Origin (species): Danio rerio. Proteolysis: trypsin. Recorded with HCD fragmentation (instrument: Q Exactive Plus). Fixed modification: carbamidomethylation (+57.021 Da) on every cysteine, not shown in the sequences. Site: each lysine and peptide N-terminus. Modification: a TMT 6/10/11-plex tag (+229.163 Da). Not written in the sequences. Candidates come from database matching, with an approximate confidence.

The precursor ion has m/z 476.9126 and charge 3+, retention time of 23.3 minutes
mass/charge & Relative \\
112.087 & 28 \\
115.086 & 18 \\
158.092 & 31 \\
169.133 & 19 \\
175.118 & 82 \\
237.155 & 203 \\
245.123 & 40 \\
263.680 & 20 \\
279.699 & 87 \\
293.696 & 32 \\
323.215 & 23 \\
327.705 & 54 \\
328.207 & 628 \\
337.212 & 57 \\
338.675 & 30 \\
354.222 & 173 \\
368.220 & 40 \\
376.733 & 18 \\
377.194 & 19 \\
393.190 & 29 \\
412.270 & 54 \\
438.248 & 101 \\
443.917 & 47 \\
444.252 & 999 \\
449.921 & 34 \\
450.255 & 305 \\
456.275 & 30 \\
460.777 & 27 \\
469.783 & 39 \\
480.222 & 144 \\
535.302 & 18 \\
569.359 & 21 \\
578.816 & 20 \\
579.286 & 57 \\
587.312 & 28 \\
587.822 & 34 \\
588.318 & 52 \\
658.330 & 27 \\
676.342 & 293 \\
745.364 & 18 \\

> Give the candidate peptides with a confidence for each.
{"SRLS(ph)PVSMSR": 0.99}

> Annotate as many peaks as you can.
444.252,prec-H3PO4+++
328.207,b4-H3PO4++
676.342,y6
237.155,b2++
480.222,y4
175.118,y1
579.286,y5
245.123,y2-NH3
469.783,b7-H3PO4++
293.696,b3++
158.092,y1-NH3
338.675,y6++
456.275,b2-NH3
393.190,y3
112.087,imm. R-NH3
658.330,y6-H2O
569.359,b3-NH3
578.816,b9-H3PO4++
377.194,b4++
745.364,y7-H3PO4
376.733,b5-H3PO4++
535.302,b8-H3PO4++

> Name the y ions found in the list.
y1, y3, y4, y5 and y6.

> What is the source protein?
RNA-binding motif protein 4.3 (rbm4.3, Q6NXC1), residues 305 to 314.

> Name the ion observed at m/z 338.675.
Ion: y6++. m/z: 338.675. Corresponds to the last 6 residues (PVSMSR), charge 2+.